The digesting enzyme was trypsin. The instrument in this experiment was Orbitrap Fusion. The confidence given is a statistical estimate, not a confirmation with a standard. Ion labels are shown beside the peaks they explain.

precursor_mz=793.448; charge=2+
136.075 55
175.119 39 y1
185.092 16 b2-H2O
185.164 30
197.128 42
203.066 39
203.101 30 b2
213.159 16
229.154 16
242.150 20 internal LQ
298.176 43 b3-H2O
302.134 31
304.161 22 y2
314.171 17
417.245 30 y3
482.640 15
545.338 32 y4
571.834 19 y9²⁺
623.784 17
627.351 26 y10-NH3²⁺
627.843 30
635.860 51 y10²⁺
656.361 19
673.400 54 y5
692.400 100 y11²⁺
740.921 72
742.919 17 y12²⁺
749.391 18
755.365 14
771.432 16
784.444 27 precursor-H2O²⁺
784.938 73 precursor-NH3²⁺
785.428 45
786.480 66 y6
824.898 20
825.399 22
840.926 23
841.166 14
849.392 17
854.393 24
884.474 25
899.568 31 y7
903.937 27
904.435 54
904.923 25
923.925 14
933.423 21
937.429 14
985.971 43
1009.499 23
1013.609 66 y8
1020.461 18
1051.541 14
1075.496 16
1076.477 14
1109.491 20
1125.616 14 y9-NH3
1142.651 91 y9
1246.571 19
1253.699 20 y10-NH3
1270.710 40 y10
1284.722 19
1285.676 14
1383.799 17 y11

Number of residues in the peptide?
13 residues.

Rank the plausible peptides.
TTLQENLLQKLER - 99%